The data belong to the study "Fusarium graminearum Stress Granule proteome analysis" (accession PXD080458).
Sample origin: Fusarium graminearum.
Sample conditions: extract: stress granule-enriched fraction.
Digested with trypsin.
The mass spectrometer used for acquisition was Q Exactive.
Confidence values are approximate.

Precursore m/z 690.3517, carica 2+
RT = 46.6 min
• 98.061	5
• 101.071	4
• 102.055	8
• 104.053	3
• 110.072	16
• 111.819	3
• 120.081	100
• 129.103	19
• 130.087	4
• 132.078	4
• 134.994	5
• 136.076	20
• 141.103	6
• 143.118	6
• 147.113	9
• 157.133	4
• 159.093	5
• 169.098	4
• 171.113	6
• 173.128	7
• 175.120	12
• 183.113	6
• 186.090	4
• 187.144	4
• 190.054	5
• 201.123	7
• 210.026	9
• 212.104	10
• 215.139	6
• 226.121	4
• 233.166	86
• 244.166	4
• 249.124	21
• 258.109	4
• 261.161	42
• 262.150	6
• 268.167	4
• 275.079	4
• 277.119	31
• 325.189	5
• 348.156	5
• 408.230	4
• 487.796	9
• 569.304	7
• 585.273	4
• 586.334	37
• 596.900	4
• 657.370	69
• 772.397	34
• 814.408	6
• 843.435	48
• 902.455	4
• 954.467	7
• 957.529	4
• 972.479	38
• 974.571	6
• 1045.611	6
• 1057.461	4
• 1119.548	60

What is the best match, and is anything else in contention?
FIFEADAPNISR
Conf.: near certain

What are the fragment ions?
- 102.055: imm(E)
- 120.081: imm(F)
- 141.103: internal AP-CO
- 169.098: internal AP
- 173.128: internal IS-CO
- 175.120: y1
- 183.113: internal IS-H2O
- 201.123: internal IS
- 212.104: internal PN
- 233.166: a2
- 249.124: internal FE-CO
- 258.109: internal ADA
- 261.161: b2
- 262.150: y2
- 277.119: internal FE
- 325.189: internal PNI
- 348.156: internal FEA
- 408.230: b3
- 569.304: y5-NH3
- 586.334: y5
- 657.370: y6
- 772.397: y7
- 843.435: y8
- 954.467: y9-H2O
- 972.479: y9
- 1119.548: y10

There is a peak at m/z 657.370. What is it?
The peak at m/z 657.370 is the ion y6, which here means the last 6 residues (APNISR), charge 1+.

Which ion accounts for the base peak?
Assignment for m/z 120.081: imm(F), i.e. the immonium ion of phenylalanine.

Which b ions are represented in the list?
b2 and b3.